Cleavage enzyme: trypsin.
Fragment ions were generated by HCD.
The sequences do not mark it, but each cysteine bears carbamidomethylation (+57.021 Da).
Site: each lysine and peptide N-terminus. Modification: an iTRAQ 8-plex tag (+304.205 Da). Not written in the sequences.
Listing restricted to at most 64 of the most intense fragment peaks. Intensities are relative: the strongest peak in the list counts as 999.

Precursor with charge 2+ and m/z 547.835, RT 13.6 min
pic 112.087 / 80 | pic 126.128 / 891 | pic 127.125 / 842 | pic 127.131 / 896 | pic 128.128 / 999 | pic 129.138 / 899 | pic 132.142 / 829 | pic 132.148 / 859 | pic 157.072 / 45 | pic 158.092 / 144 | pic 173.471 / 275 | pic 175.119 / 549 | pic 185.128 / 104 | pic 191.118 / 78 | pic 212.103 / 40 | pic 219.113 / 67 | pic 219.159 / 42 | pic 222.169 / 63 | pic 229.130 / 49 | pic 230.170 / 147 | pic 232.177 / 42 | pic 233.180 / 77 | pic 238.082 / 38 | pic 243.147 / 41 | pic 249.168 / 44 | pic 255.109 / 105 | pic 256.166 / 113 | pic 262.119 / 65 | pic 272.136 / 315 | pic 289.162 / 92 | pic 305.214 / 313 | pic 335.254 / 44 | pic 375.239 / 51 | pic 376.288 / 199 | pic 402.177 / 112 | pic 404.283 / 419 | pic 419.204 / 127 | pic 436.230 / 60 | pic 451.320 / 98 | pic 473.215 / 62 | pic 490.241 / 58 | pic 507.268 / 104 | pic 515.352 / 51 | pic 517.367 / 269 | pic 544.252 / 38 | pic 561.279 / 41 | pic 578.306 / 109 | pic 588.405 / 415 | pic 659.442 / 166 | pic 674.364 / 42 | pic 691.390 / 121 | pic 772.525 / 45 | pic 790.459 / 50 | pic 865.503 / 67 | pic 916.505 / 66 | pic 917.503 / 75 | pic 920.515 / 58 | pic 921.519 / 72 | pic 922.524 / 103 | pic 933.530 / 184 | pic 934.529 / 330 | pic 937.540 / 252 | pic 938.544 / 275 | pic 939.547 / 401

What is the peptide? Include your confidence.
VIAAFNR (confident)

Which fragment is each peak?
175.119 y1; 404.283 b1; 588.405 b3; 272.136 y2-NH3; 305.214 tag ion; 517.367 b2; 376.288 a1; 659.442 b4; 158.092 y1-NH3; 419.204 y3-NH3; 691.390 y6; 256.166 int(IAA); 578.306 y5; 507.268 y4; 289.162 y2; 112.087 imm. R-NH3; 436.230 y3; 490.241 y4-NH3; 674.364 y6-NH3; 561.279 y5-NH3

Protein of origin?
Uncharacterized protein YMR315W (YMR315W, Q04869), residues 32 to 38.

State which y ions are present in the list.
y1, y2, y3, y4, y5 and y6.